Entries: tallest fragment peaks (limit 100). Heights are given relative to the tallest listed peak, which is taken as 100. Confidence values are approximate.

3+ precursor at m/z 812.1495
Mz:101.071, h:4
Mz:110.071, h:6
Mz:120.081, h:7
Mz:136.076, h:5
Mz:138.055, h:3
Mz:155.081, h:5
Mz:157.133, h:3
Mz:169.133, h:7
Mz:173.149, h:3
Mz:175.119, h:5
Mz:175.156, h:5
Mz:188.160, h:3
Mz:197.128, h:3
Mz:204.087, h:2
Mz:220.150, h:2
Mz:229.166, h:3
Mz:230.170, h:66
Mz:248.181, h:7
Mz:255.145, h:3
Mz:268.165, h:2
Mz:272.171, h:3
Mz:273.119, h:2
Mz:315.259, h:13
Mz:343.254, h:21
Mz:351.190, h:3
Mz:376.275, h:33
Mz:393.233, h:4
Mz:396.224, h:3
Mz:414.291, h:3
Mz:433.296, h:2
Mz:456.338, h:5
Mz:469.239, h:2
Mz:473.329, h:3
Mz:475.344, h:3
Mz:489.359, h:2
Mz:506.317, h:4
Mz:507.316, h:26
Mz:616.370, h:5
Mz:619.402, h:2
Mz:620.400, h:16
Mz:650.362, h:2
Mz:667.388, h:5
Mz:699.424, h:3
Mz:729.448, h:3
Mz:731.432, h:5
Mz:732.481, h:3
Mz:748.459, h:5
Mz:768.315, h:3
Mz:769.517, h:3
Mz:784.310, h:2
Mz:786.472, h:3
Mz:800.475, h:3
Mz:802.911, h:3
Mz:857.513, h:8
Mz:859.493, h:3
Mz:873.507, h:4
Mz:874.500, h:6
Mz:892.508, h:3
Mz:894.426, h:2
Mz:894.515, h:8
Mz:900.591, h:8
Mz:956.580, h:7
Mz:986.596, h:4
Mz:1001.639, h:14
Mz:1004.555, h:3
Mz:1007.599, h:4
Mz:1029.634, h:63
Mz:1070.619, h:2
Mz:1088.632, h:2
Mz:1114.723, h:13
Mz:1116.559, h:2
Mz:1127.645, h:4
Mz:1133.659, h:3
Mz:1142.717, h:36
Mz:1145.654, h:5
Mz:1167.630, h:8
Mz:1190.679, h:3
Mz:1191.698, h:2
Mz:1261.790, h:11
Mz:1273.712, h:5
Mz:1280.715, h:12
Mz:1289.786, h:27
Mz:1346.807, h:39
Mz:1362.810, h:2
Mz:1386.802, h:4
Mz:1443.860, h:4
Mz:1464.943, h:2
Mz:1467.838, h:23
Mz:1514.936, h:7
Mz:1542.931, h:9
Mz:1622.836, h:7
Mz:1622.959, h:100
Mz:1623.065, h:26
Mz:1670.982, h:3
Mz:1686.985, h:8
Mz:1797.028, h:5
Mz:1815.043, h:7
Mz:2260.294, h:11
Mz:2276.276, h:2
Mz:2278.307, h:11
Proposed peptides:
* (+229.16)-IAK(+229.16)EEIFGP(+15.99)VQQIMK(+229.16) [secure]
PTMs: a TMT 6/10/11-plex tag on the N-terminus, a TMT 6/10/11-plex tag on K3, oxidation on P9 and a TMT 6/10/11-plex tag on K15
Chemical formula: C103[13C]12H191N22[15N]3O29S
Share of listed intensity explained: 51%
Protein: Aldehyde dehydrogenase 1A1 (ALDH1A1, P00352)
Protein positions: 396-410
Measured neutral mass: 2433.427 Da
Stretches of unproven order: K3-E4, P9-Q11
Ion assignments: {"y1": 376.28, "y2": 507.32, "y3": 620.40, "y4": 748.46, "y7": 1088.63, "y8": 1145.65, "b1": 343.25, "b2": 414.29, "b4": 900.59, "b5": 1029.63, "b6": 1142.72, "b7": 1289.79, "b8": 1346.81, "b11": 1686.99, "b12": 1815.04, "y4-17": 731.43, "y5-17": 859.49, "b5-18^2": 506.32, "b12-18": 1797.03, "a1": 315.26, "a5": 1001.64, "a6": 1114.72, "a7": 1261.79, "internal P(+15.99)VQQ": 469.24, "imm(Q)": 101.07, "imm(F)": 120.08, "cleaved tag": 230.17}

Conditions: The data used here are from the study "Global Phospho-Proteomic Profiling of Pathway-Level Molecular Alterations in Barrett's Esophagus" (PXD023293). Sample source (organism): Homo sapiens. Recorded for this sample: material: esophageal biopsy; multiplexed: Barrett's esophagus, paired adjacent normal and non-Barrett's control biopsies. Protease: trypsin. The data come from Q Exactive HF-X. Fragment m/z values are singly charged equivalents where a charge could be assigned, and as recorded otherwise.